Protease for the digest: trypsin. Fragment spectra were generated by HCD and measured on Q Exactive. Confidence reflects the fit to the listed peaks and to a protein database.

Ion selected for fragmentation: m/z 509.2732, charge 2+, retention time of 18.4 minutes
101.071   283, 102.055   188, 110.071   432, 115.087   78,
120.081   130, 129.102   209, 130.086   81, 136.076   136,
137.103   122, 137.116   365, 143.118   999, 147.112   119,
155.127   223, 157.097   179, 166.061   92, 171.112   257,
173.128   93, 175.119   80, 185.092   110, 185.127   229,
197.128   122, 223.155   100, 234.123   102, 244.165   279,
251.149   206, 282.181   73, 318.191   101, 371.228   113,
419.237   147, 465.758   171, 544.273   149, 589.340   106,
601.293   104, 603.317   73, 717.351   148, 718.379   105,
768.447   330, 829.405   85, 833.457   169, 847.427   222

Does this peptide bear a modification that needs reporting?
Yes, the peptide bears a heavy SILAC label on K9.

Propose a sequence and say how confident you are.
AVEEGLTYK(+8) (almost certain)

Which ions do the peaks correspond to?
143.118 (a2), 137.116 (y1-H2O), 171.112 (b2), 155.127 (y1), 847.427 (y7), 102.055 (imm. E), 419.237 (y3), 136.076 (imm. Y), 589.340 (y5), 718.379 (y6), 318.191 (y2)

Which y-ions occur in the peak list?
y1, y2, y3, y5, y6 and y7.

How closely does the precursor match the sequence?
Against the calculated m/z of 509.2708, the error is +4.8 ppm.

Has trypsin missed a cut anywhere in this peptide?
It has none.